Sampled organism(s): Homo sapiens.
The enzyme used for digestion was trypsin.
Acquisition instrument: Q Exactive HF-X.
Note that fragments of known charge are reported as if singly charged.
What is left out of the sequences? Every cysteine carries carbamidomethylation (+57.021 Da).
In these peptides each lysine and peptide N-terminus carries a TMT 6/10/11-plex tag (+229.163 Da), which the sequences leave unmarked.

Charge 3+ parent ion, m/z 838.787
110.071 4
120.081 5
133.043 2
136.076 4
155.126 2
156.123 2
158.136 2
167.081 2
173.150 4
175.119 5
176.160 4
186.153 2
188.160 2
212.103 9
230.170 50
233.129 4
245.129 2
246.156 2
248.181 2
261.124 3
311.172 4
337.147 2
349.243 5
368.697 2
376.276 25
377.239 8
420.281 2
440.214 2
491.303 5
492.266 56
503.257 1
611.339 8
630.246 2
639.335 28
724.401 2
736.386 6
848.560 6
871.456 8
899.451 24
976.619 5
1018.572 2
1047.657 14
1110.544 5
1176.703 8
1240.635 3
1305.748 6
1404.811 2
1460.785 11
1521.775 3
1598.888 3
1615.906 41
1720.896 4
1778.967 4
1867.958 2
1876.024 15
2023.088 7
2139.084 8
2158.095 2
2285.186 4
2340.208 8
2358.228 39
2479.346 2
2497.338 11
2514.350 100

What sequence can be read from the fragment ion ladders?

The 3+ precursor ion, m/z 838.787, has neutral mass 2513.339 Da.

The y series goes from the C-terminus, and its starting value is water plus a proton (19.018):
y1 376.276: +357.258 = K(+229.16)
y2 491.303: +115.027 = D
y3 848.560: +357.257 = K(+229.16)
y4 976.619: +128.059 = Q
y5 1047.657: +71.038 = A
y6 1176.703: +129.046 = E
y7 1305.748: +129.045 = E
y8 1404.811: +99.063 = V
y10 1615.906: +211.095 = maybe N + P; order not shown
y11 1778.967: +163.061 = Y
y12 1876.024: +97.057 = P
y13 2023.088: +147.064 = F
Interval from the last y ion to the full peptide (MH+): 491.26 = maybe D + F, or M + M, after taking off the terminal +229.16; order not shown

Stepping through the b ions from the N-terminus, beginning from a proton (1.007):
b1 377.239: +376.232 = F with the terminal +229.16
b2 492.266: +115.027 = D
b3 639.335: +147.069 = F
b4 736.386: +97.051 = P
b5 899.451: +163.065 = Y
b7 1110.544: +211.093 = maybe N + P; order not shown
b? 2139.084: +1028.540 = unidentified residues
The gap from the last b ion to the whole peptide (MH+, less water) is 357.25, which corresponds to K(+229.16)

Combined: FDFPY[gap 211.093]VEEAQKDK. These steps give only the mass of each gap.

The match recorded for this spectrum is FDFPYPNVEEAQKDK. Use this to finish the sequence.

Gap 211.093 -> PN (211.096)
Peptide mass: 2513.341 Da (calculated).

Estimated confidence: high
Marked peaks: {"y1": 376.276, "y2": 491.303, "y2^2": 246.156, "y3": 848.560, "y4": 976.619, "y5": 1047.657, "y6": 1176.703, "y7": 1305.748, "y8": 1404.811, "y10": 1615.906, "y11": 1778.967, "y12": 1876.024, "y13": 2023.088, "b1": 377.239, "b2": 492.266, "b3": 639.335, "b4": 736.386, "b5": 899.451, "b7": 1110.544, "b14": 2139.084, "y10-17": 1598.888, "a1": 349.243, "a3": 611.339, "a5": 871.456, "precursor": 2514.350, "int(PN)": 212.103, "int(PY-28)": 233.129, "int(FP)": 245.129, "int(PY)": 261.124, "int(PNV)": 311.172, "int(PNVE)": 440.214, "immonium F": 120.081, "immonium Y": 136.076, "whole tag": 230.170}